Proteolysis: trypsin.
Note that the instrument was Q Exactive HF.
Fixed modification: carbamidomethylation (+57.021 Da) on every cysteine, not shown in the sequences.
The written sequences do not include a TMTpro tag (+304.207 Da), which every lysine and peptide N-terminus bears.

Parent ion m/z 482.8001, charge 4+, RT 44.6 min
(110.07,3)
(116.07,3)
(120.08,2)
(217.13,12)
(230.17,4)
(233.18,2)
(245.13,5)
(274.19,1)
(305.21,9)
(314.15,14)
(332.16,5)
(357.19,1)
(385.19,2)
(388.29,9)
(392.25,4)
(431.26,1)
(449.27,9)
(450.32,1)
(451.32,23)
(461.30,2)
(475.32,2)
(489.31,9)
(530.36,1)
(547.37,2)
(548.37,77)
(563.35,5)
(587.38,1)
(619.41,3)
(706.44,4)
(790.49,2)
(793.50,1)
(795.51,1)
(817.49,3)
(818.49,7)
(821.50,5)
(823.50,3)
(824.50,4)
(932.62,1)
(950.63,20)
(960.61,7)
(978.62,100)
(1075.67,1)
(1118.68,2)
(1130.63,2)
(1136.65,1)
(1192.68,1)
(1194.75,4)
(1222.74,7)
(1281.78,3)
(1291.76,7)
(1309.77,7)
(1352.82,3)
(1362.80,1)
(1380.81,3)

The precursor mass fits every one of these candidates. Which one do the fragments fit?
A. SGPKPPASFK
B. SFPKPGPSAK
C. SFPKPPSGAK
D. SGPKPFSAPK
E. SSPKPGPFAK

D
The b and y ion matches total 5 for A, 4 for B, 2 for C, 11 for D and 3 for E.

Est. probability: 99%
Ion assignments: y(1) +K 451.32; y(2) +P 548.37; y(3) +A 619.41; y(4) +S 706.44; b(1) +S 392.25; b(2) +G 449.27; b(4) +PK 978.62; b(5) +P 1075.67; b(6) +F 1222.74; b(7) +S 1309.77; b(8) +A 1380.81; y(2)-H2O 530.36; b(2)-H2O 431.26; b(4)-H2O 960.61; b(7)-H2O 1291.76; b(8)-H2O 1362.80; a(4) 950.63; a(6) 1194.75; a(7) 1281.78; a(8) 1352.82; internal-PF-CO 217.13; internal-PF 245.13; internal-PFS-H2O 314.15; internal-PFS 332.16; internal-GPK 587.38; F immonium 120.08; whole tag 305.21